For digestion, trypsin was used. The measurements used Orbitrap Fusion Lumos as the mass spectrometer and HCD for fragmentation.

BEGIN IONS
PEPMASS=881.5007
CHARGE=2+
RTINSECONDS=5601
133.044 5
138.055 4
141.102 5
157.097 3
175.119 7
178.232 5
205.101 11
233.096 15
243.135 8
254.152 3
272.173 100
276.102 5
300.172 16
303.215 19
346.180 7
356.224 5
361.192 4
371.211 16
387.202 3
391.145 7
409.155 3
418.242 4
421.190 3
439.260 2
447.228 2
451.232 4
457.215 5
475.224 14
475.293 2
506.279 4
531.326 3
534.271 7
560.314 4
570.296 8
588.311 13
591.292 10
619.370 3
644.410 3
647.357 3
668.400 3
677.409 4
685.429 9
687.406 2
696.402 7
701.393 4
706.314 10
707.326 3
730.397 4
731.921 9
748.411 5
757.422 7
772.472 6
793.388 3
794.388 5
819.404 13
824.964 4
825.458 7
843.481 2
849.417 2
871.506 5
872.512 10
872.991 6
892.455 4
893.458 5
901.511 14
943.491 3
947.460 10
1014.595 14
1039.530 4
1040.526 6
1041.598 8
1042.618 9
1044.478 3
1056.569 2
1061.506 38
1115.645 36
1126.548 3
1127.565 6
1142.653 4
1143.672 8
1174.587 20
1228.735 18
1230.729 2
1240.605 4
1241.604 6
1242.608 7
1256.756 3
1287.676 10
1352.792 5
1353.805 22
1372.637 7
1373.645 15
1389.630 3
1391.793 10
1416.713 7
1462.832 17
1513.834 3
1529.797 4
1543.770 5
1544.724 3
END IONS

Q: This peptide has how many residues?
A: Its length is 14 residues.

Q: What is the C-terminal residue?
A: Arginine, R.

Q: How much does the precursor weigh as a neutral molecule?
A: The m/z less the proton mass (1.00728), all multiplied by 2, is 1760.987 Da.

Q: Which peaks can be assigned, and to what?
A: 175.119 -> y1, 243.135 -> int IE, 272.173 -> a2, 300.172 -> b2, 303.215 -> y2, 371.211 -> b3, 418.242 -> y3, 421.190 -> int WAY, 506.279 -> a4, 531.326 -> y4, 534.271 -> b4, 644.410 -> y5, 647.357 -> b5, 696.402 -> y11 2+, 730.397 -> b6-H2O, 731.921 -> y12 2+, 748.411 -> b6, 772.472 -> y6, 824.964 -> y13 2+, 825.458 -> y13 2+ M+1, 843.481 -> b7-H2O, 872.991 -> prec-NH3 2+, 901.511 -> y7, 1014.595 -> y8, 1115.645 -> y9, 1228.735 -> y10, 1391.793 -> y11, 1462.832 -> y12

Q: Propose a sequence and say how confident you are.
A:
1) LWAYLTIEQLLDKR (prob. 0.99)
Apparently also in the isolation window: FTC(+57.02)PLTGLWPINTLK (2+, m/z 880.98): 409.155 -> b3, 685.429 -> y6, 871.506 -> y7, 1142.653 -> y10, 1352.792 -> y12